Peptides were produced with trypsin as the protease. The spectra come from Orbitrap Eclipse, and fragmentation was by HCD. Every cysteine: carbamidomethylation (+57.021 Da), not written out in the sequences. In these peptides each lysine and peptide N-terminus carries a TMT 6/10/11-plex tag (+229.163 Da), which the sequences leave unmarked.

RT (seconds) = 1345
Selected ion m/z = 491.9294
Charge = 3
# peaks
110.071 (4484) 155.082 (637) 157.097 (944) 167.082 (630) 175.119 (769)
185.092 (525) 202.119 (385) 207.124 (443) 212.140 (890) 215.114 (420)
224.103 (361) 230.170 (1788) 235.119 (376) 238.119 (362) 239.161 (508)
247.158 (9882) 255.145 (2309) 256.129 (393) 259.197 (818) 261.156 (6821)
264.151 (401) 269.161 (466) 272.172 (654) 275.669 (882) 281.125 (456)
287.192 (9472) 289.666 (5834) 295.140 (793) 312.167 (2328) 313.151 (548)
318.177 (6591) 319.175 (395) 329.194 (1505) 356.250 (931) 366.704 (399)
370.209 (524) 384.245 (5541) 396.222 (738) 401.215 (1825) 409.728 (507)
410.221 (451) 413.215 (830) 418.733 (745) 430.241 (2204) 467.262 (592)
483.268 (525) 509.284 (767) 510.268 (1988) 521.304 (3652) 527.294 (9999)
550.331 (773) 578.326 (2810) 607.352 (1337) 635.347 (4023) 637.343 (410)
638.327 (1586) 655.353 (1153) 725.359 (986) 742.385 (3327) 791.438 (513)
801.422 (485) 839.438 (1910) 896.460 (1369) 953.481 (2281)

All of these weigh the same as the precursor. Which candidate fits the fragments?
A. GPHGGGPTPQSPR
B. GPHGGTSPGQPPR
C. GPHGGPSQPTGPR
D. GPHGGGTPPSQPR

Candidate C: GPHGGPSQPTGPR. For the b and y ions, the match counts are 13 for A, 13 for B, 21 for C and 13 for D.

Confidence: very high
Peak annotations:
  110.071 imm. H
  155.082 int. GP
  157.097 int. PS-CO
  167.082 int. PS-H2O
  175.119 y1
  185.092 int. PS
  207.124 int. PH-CO
  230.170 tag ion
  235.119 int. PH
  238.119 int. PTG-H2O
  255.145 y2-NH3
  256.129 int. PTG
  259.197 a1
  261.156 b3^2
  264.151 y5^2
  272.172 y2
  287.192 b1
  289.666 b4^2
  295.140 int. PSQ-H2O
  312.167 y3-NH3
  313.151 int. PSQ
  318.177 b5^2
  319.175 y6-H2O^2
  329.194 y3
  356.250 a2
  366.704 b6^2
  384.245 b2
  401.215 b7-H2O^2
  410.221 b7^2
  413.215 y4-NH3
  430.241 y4
  509.284 y5-H2O
  510.268 y5-NH3
  521.304 b3
  527.294 y5
  550.331 a4
  578.326 b4
  607.352 a5
  635.347 b5
  637.343 y6-H2O
  638.327 y6-NH3
  655.353 y6
  725.359 y7-NH3
  742.385 y7
  801.422 b7-H2O
  839.438 y8
  896.460 y9
  953.481 y10